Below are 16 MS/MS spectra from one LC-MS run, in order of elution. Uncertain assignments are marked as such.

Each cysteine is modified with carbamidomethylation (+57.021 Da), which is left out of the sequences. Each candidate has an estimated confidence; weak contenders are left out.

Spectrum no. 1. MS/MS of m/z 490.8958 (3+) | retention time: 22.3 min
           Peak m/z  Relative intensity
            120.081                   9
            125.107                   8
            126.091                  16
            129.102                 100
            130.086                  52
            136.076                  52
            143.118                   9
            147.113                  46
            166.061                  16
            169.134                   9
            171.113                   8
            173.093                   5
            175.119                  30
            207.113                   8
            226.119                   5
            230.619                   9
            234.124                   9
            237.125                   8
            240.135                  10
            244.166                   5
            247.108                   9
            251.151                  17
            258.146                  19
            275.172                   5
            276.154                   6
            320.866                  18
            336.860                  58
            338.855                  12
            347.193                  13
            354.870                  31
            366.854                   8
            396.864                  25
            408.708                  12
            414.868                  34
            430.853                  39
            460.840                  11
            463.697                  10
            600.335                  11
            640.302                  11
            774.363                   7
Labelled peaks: y1-H2O at 129.102 | y1-NH3 at 130.086 | immonium Y at 136.076 | a1 at 143.118 | y1 at 147.113 | b1 at 171.113 | y2-H2O at 258.146 | y2 at 276.154 | y3 at 347.193 | y6 at 774.363
Candidate sequences:
- [+42.0106]-KM[+15.9949]NHQYTYAEK: moderate
- K[+42.0106]M[+15.9949]NHQYTYAEK: very weak

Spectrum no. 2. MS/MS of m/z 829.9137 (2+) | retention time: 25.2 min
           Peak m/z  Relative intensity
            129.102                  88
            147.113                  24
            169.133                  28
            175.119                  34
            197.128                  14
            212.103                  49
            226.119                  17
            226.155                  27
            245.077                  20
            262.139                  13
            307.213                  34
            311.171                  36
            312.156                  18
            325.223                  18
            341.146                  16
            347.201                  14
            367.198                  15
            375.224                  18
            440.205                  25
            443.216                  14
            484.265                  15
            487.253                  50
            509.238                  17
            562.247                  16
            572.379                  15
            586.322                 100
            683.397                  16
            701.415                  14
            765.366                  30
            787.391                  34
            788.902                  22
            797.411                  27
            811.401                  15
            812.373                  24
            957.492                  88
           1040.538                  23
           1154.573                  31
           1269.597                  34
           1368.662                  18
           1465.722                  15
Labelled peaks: y1 at 175.119 | b2 at 226.155 | b3-H2O at 307.213 | PVN internal at 311.171 | PVD internal at 312.156 | b3 at 325.223 | y3 at 347.201 | y4 at 484.265 | y13^2 at 765.366 | precursor-CH4SO^2 at 797.411 | y8 at 957.492 | y10-CH4SO at 1154.573 | y11-CH4SO at 1269.597 | y12-CH4SO at 1368.662 | y13-CH4SO at 1465.722
Candidate sequences:
- KPVDNM[+15.9949]PVNYHATR via the M+1 peak: very strong
PTMs: oxidation on M6
Elemental formula: C71H112N22O22S
Share of listed intensity explained: 39%
From protein: HD domain protein (TDE_2302, Q73KB7)
Residues: 148-161
Species: Treponema denticola

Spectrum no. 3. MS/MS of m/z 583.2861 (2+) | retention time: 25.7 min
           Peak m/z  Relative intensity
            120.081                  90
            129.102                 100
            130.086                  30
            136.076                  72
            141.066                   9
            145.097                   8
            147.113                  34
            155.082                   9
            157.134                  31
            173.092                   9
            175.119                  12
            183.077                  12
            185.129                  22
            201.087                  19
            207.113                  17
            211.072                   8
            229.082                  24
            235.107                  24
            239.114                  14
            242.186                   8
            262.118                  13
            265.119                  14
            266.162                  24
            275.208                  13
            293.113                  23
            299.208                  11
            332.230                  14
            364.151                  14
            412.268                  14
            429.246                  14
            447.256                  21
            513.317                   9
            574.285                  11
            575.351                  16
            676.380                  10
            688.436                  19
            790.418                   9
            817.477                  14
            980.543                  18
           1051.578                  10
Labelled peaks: immonium F at 120.081 | y1-H2O at 129.102 | y1-NH3 at 130.086 | immonium Y at 136.076 | y1 at 147.113 | a2 at 201.087 | b2-H2O at 211.072 | b2 at 229.082 | TH internal at 239.114 | FN internal at 262.118 | YT internal at 265.119 | HK internal at 266.162 | y2 at 275.208 | y3 at 412.268 | y4 at 513.317 | precursor-H2O^2 at 574.285 | y5 at 676.380 | y6 at 790.418
Candidate sequences:
- [+42.0106]-ADFNYTHKK: strong
PTMs: acetylation on the N-terminus
Elemental formula: C53H76N14O16
Mass error: +1.1 ppm
Share of listed intensity explained: 60%
From protein: Elongation factor G 2 (fusA2, Q73NV3)
Residues: 487-495
Species: Treponema denticola

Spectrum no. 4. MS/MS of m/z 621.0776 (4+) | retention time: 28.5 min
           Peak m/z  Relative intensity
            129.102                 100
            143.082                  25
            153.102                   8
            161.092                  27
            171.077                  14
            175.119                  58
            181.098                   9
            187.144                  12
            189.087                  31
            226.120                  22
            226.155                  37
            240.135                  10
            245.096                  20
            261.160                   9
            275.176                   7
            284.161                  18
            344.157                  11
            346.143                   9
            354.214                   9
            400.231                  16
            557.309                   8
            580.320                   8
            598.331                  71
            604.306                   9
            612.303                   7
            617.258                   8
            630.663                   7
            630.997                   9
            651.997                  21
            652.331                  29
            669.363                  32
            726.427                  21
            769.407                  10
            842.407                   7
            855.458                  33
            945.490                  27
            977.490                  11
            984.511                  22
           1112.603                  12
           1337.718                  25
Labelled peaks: AA internal at 143.082 | a2 at 161.092 | b2-H2O at 171.077 | y1 at 175.119 | b2 at 189.087 | PQ internal at 226.120 | PK internal at 226.155 | PM[+15.9949] internal at 245.096 | b3-H2O at 284.161 | PM[+15.9949]T internal at 346.143 | PQK internal at 354.214 | y3 at 400.231 | y5-H2O at 580.320 | y5 at 598.331 | b12-NH3^2 at 612.303 | PM[+15.9949]TAAE internal at 617.258 | y17^3 at 651.997 | y17^3 isotope at 652.331 | y11^2 at 669.363 | y6 at 726.427 | y13^2 at 769.407 | y17-CH4SO^2 at 945.490 | y17^2 at 977.490 | y8 at 984.511 | y9 at 1112.603 | y11 at 1337.718
Candidate sequences:
- STIPKPM[+15.9949]TAAEPQKEEKPTPQR via the M+1 peak: very strong
PTMs: oxidation on M7
Elemental formula: C106H178N30O36S
Share of listed intensity explained: 71%
From protein: Protein-glutamate methylesterase/protein-glutamine glutaminase (cheB, P62646)
Residues: 156-177
Species: Treponema denticola

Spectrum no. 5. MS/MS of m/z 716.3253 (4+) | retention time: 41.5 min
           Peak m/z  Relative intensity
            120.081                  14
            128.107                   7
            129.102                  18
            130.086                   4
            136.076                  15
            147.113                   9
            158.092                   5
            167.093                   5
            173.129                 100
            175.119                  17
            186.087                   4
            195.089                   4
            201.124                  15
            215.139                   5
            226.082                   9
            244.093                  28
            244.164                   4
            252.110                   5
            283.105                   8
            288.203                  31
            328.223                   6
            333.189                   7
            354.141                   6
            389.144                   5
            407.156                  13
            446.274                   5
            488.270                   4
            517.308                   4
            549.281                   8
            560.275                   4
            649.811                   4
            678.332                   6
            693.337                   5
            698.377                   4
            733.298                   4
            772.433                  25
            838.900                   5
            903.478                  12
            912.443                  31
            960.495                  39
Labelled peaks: immonium F at 120.081 | y1-NH3 at 158.092 | GH-CO internal at 167.093 | a2 at 173.129 | y1 at 175.119 | QG internal at 186.087 | GH internal at 195.089 | b2 at 201.124 | GHG internal at 252.110 | y3 at 333.189 | y4 at 446.274 | y5 at 517.308 | y11^2 at 549.281 | y15^2 at 693.337 | y8 at 772.433 | y18^2 at 838.900 | y9 at 903.478 | y10 at 960.495
Candidate sequences:
- SIQGNAQHN[+0.9840]SM[+15.9949]GSFSGSGHGMGPTALSAR via the M+1 peak: very weak
- SIQGN[+0.9840]AQHNSM[+15.9949]GSFSGSGHGMGPTALSAR via the M+1 peak: very weak
- SIQ[+0.9840]GNAQHNSM[+15.9949]GSFSGSGHGMGPTALSAR via the M+1 peak: very weak
- SIQGNAQ[+0.9840]HNSM[+15.9949]GSFSGSGHGMGPTALSAR via the M+1 peak: very weak
From protein: Protein translocase subunit SecA (secA, Q73LG6)
Residues: 857-885
Species: Treponema denticola

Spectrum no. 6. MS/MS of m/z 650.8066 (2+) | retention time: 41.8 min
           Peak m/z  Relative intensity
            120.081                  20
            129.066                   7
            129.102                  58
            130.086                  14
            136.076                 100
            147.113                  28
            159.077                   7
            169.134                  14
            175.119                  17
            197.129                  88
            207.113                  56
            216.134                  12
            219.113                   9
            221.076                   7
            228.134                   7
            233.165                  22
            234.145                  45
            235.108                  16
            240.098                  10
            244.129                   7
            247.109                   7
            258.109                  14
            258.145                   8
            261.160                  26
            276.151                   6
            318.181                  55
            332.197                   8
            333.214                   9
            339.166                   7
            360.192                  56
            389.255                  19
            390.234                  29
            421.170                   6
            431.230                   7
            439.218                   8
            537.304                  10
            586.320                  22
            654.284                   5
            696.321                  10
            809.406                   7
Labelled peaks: y1-H2O at 129.102 | y1-NH3 at 130.086 | immonium Y at 136.076 | y1 at 147.113 | a2 at 207.113 | b2 at 235.108 | y2-H2O at 258.145 | YEQ internal at 421.170 | y3 at 439.218 | y5 at 696.321 | y6 at 809.406
Candidate sequences:
- AYEQINE[+14.0157]YEK: moderate

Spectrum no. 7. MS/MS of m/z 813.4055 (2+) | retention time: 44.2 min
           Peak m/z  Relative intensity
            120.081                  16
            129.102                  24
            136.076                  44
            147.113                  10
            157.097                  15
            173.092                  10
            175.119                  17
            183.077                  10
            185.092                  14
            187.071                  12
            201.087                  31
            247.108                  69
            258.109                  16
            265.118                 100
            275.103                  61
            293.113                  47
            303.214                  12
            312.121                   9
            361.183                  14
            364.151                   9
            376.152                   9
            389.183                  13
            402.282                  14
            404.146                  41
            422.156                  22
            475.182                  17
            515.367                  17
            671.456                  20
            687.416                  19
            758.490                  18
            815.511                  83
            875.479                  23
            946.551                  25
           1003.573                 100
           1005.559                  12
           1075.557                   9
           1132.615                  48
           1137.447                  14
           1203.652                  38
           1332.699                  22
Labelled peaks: y1-H2O at 129.102 | immonium Y at 136.076 | y1 at 147.113 | GV internal at 157.097 | EA-CO internal at 173.092 | EA-H2O internal at 183.077 | EG internal at 187.071 | EA internal at 201.087 | AEG internal at 258.109 | a2 at 265.118 | b2-H2O at 275.103 | b2 at 293.113 | y2 at 303.214 | YEA internal at 364.151 | y3 at 402.282 | b3-H2O at 404.146 | b3 at 422.156 | b4-H2O at 475.182 | y4 at 515.367 | y6 at 671.456 | y7 at 758.490 | y8 at 815.511 | y9 at 946.551 | y10 at 1003.573 | y11 at 1132.615 | y12 at 1203.652 | y13 at 1332.699
Candidate sequences:
- EYEAEGMGSGVIVRK via the M+1 peak: very strong
PTMs: none
Elemental formula: C69H113N19O24S
Share of listed intensity explained: 78%
From protein: Trypsin domain/PDZ domain protein (TDE_2300, Q73KB9)
Residues: 112-126
Species: Treponema denticola

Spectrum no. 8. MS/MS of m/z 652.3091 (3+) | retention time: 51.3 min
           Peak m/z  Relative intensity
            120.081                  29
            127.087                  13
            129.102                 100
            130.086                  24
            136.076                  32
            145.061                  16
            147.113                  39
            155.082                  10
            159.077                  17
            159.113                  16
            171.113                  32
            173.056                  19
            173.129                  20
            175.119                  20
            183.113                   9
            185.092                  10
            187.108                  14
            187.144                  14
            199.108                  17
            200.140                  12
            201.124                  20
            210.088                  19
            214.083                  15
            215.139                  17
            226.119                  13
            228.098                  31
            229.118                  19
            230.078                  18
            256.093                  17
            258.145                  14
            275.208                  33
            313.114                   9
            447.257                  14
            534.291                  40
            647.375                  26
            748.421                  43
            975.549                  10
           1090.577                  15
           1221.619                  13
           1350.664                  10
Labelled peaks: y1-H2O at 129.102 | y1-NH3 at 130.086 | a2 at 145.061 | y1 at 147.113 | b2 at 173.056 | y3-NH3^2 at 187.108 | b3-H2O at 256.093 | LSG internal at 258.145 | y2 at 275.208 | b4-H2O at 313.114 | y4 at 447.257 | y5 at 534.291 | y6 at 647.375 | y7 at 748.421 | y9 at 975.549 | y10 at 1090.577 | y11 at 1221.619 | y12 at 1350.664
Candidate sequences:
- DGTGSSVEMDNLTLSGDKK via the M+1 peak: very strong
PTMs: none
Elemental formula: C78H132N22O34S
Share of listed intensity explained: 53%
From protein: Uncharacterized protein (TDE_2708, Q73J68)
Residues: 1578-1596
Species: Treponema denticola

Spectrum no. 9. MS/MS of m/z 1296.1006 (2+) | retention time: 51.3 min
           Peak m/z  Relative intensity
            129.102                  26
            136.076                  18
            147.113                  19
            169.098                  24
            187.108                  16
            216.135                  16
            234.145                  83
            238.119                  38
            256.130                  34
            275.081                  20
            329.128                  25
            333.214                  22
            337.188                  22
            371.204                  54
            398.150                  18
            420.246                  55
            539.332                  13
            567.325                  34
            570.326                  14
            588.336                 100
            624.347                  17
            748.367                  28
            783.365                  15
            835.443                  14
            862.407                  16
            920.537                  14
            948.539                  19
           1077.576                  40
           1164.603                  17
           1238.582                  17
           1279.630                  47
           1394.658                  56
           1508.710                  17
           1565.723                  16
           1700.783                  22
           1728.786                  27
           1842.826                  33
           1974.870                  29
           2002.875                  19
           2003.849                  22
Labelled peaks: y1-H2O at 129.102 | immonium Y at 136.076 | y1 at 147.113 | PA internal at 169.098 | a2 at 187.108 | y2-H2O at 216.135 | y2 at 234.145 | PAS-H2O internal at 238.119 | PAS internal at 256.130 | NC internal at 275.081 | CPA internal at 329.128 | y3 at 333.214 | b3 at 371.204 | y4 at 420.246 | a5 at 539.332 | b5 at 567.325 | y6-H2O at 570.326 | y6 at 588.336 | b6 at 624.347 | y7 at 748.367 | b15^2 at 783.365 | b8 at 835.443 | y8 at 862.407 | b10 at 1077.576 | b11 at 1164.603 | b12 at 1279.630 | b13 at 1394.658 | b14 at 1508.710 | b15 at 1565.723 | a16 at 1700.783 | b16 at 1728.786 | b17 at 1842.826 | a18 at 1974.870 | b18 at 2002.875
Candidate sequences:
- DVRPVGPNLESDDNGYNCPASVSK via the M+1 peak: very strong
PTMs: only the fixed ones
Elemental formula: C107H168N32O41S
Share of listed intensity explained: 90%
From protein: Uncharacterized protein (TDE_1103, Q73NP9)
Residues: 9-32
Species: Treponema denticola

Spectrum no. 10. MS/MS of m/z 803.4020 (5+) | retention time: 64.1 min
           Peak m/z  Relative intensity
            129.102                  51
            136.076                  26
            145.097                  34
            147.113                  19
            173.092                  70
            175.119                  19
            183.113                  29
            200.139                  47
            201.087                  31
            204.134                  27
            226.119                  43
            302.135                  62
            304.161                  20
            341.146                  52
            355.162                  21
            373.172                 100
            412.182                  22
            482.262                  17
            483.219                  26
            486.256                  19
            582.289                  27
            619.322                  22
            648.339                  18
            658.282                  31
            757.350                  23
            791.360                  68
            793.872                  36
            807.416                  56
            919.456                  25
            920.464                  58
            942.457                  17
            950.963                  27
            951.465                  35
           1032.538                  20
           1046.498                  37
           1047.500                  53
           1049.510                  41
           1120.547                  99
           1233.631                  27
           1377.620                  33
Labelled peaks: y1-H2O at 129.102 | immonium Y at 136.076 | y1 at 147.113 | y2 at 204.134 | PQD internal at 341.146 | PQDA internal at 412.182 | PQDAA internal at 483.219 | PQDAAV internal at 582.289 | b5 at 658.282 | b6 at 757.350 | y7 at 791.360 | y15^2 at 807.416 | y8 at 919.456 | y8 isotope at 920.464 | b17-NH3^2 at 942.457 | b17^2 at 950.963 | b17^2 isotope at 951.465 | y9 at 1032.538
Candidate sequences:
- LYDHEVQGGTVLRPYDGPEGNVPQDAAVIKPMETEGK via the M+3 peak: strong
PTMs: none
Elemental formula: C175H273N47O59S
Share of listed intensity explained: 41%
From protein: Phosphoribosylformylglycinamidine synthase subunit PurL (purL, Q73N76)
Residues: 460-496
Species: Treponema denticola

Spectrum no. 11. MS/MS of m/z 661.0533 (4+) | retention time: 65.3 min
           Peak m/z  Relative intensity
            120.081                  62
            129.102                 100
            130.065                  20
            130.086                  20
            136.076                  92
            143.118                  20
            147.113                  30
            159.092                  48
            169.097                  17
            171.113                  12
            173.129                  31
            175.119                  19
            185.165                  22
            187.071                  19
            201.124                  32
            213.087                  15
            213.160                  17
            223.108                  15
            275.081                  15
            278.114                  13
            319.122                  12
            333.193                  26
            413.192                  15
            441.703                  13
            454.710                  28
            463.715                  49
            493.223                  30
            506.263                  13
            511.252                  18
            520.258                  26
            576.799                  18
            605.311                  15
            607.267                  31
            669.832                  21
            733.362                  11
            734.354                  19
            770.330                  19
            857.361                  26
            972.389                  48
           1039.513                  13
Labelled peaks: y1-H2O at 129.102 | y1-NH3 at 130.086 | immonium Y at 136.076 | LG-CO internal at 143.118 | y1 at 147.113 | immonium W at 159.092 | LG internal at 171.113 | TV-CO internal at 173.129 | GE internal at 187.071 | TV internal at 201.124 | NC internal at 275.081 | YN internal at 278.114 | y2 at 333.193 | b7^2 at 413.192 | b8-H2O^2 at 454.710 | b8^2 at 463.715 | y3 at 493.223 | b9-H2O^2 at 511.252 | b9^2 at 520.258 | b10^2 at 576.799 | b11^2 at 605.311 | y4 at 607.267 | b12^2 at 669.832 | b13^2 at 734.354 | y5 at 770.330 | y6 at 857.361 | y7 at 972.389 | b9 at 1039.513
Candidate sequences:
- KIDDDTHTLLGEETVDSYNCWK via the M+2 peak: very strong
PTMs: only the fixed ones
Elemental formula: C113H171N29O42S
Share of listed intensity explained: 78%
From protein: Uncharacterized protein TP-0789 domain-containing protein (TDE_2703, Q73J73)
Residues: 141-162
Species: Treponema denticola

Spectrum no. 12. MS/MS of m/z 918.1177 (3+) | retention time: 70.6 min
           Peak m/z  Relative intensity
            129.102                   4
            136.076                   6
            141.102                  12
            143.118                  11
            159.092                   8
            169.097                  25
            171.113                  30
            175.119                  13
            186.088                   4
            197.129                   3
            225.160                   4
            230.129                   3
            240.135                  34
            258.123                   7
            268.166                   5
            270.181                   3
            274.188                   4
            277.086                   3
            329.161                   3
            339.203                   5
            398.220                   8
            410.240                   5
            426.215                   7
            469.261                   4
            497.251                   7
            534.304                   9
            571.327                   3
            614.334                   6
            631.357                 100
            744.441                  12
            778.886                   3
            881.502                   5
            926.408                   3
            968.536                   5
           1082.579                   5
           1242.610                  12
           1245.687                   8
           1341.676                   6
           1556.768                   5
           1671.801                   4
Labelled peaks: immonium Y at 136.076 | PA-CO internal at 141.102 | a2 at 143.118 | immonium W at 159.092 | PA internal at 169.097 | b2 at 171.113 | y1 at 175.119 | AN internal at 186.088 | VP internal at 197.129 | AW-CO internal at 230.129 | PAA internal at 240.135 | AW internal at 258.123 | AVP internal at 268.166 | b3 at 270.181 | y2 at 274.188 | AAW internal at 329.161 | AVPA internal at 339.203 | PAAW internal at 426.215 | PAAWA internal at 497.251 | y4 at 534.304 | y5-NH3 at 614.334 | y5 at 631.357 | y6 at 744.441 | y13^2 at 778.886 | y7 at 881.502 | y8 at 968.536 | y9 at 1082.579 | y10 at 1242.610 | y11 at 1341.676 | y13 at 1556.768 | y14 at 1671.801
Candidate sequences:
- VAVPAAWANAEDSQVCNSHLPPYVR via the M+1 peak: very strong
PTMs: only the fixed ones
Elemental formula: C121H183N35O37S
Share of listed intensity explained: 90%
From protein: Pyruvate-ferredoxin oxidoreductase (TDE_2198, Q73KL9)
Residues: 614-638
Species: Treponema denticola

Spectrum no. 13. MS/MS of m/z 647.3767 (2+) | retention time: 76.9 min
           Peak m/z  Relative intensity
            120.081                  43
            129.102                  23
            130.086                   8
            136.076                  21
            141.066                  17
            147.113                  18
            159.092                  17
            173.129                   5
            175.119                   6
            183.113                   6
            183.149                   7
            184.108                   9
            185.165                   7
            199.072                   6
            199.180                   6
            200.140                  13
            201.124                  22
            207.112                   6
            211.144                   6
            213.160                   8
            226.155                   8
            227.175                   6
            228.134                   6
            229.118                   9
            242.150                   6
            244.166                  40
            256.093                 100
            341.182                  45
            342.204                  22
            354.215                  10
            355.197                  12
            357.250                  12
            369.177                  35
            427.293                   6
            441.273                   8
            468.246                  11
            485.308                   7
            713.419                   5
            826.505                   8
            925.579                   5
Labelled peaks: y1-H2O at 129.102 | y1-NH3 at 130.086 | b2 at 141.066 | y1 at 147.113 | IV-CO internal at 185.165 | LL-CO internal at 199.180 | DI-CO internal at 201.124 | IV internal at 213.160 | y2-H2O at 226.155 | LL internal at 227.175 | DI internal at 229.118 | IQ internal at 242.150 | y2 at 244.166 | b3 at 256.093 | a4 at 341.182 | LLD internal at 342.204 | y3-H2O at 354.215 | y3-NH3 at 355.197 | b4 at 369.177 | DIVL internal at 441.273 | b5 at 468.246 | y4 at 485.308 | y6 at 713.419 | y7 at 826.505 | y8 at 925.579
Candidate sequences:
- [+26.0157]-GGDIVLLDIQPK: strong
PTMs: an acetaldehyde adduct on the N-terminus
Mass error: +3.7 ppm
Share of listed intensity explained: 72%
From protein: Anti-sigma factor antagonist (TDE_2083, Q73KY4)
Residues: 92-103
Species: Treponema denticola

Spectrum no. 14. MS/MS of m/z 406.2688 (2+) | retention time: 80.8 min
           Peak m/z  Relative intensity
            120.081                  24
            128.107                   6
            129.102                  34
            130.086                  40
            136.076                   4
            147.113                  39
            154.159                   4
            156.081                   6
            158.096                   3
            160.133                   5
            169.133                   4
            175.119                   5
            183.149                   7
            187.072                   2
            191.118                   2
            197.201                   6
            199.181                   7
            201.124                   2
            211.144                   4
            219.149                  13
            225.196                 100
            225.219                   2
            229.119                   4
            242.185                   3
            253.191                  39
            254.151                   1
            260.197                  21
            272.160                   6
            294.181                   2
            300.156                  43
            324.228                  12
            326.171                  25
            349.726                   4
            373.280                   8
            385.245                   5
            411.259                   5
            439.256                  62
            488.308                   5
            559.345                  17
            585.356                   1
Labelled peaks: y1-H2O at 129.102 | y1-NH3 at 130.086 | y1 at 147.113 | AD internal at 187.072 | DL-CO internal at 201.124 | a2 at 225.196 | DL internal at 229.119 | y2-H2O at 242.185 | b2 at 253.191 | y2 at 260.197 | LAD internal at 300.156 | b3 at 324.228 | y3 at 373.280 | a4 at 411.259 | b4 at 439.256 | y4 at 488.308 | y5 at 559.345
Candidate sequences:
- [+26.0157]-LLADLIK: strong
PTMs: an acetaldehyde adduct on the N-terminus
Mass error: +1.9 ppm
Share of listed intensity explained: 75%

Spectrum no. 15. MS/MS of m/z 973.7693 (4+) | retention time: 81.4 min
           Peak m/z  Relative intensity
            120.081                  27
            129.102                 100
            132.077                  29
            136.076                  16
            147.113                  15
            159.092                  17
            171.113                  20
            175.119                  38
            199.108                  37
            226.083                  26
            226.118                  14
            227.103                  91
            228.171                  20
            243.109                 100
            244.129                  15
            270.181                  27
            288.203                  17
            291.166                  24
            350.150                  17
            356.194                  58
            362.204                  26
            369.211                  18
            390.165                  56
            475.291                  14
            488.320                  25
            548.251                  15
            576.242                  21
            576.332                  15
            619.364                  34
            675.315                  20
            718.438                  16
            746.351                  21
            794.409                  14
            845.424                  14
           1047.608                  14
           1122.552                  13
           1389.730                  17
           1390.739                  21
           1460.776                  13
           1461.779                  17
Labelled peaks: immonium F at 120.081 | y1-H2O at 129.102 | immonium Y at 136.076 | y1 at 147.113 | immonium W at 159.092 | b3 at 226.118 | y3 at 291.166 | y4 at 362.204 | y5 at 475.291 | y6 at 576.332 | y8 at 794.409 | y11 at 1122.552
Candidate sequences:
- GAPEYWVAVVKPGTIIFELAGVDKNLAEQAM[+15.9949]TLAGSK via the M+2 peak: weak

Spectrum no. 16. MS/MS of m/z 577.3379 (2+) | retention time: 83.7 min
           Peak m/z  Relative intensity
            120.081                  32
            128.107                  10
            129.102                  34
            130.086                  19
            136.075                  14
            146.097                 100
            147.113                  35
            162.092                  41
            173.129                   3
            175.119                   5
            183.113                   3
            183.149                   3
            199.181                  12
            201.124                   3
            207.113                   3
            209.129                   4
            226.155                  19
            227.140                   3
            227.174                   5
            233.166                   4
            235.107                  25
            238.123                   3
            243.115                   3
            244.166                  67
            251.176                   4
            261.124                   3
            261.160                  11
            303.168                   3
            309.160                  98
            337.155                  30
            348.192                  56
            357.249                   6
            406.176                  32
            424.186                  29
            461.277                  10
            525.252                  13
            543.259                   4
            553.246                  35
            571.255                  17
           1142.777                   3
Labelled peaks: immonium F at 120.081 | y1-H2O at 129.102 | y1-NH3 at 130.086 | immonium Y at 136.075 | y1 at 147.113 | a1 at 162.092 | II-CO internal at 199.181 | FS-CO internal at 207.113 | y2-H2O at 226.155 | y2-NH3 at 227.140 | II internal at 227.174 | FI-CO internal at 233.166 | FS internal at 235.107 | y2 at 244.166 | FI internal at 261.160 | a2 at 309.160 | b2 at 337.155 | SFI internal at 348.192 | y3 at 357.249 | b3-H2O at 406.176 | b3 at 424.186 | SFII internal at 461.277 | a4 at 543.259 | b4-H2O at 553.246 | b4 at 571.255
Candidate sequences:
- [+26.0157]-YFSFIIIPK: strong
PTMs: an acetaldehyde adduct on the N-terminus
Mass error: +2.5 ppm
Share of listed intensity explained: 80%
From protein: Membrane protein insertase YidC (yidC, Q73JM1)
Residues: 272-280
Species: Treponema denticola

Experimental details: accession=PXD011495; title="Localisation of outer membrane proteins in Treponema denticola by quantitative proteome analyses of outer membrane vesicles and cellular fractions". Taxonomy: Treponema denticola ATCC 35405. Experimental condition: strain: ATCC 35405. Protease: trypsin. Instrument = Q Exactive; fragmentation = HCD.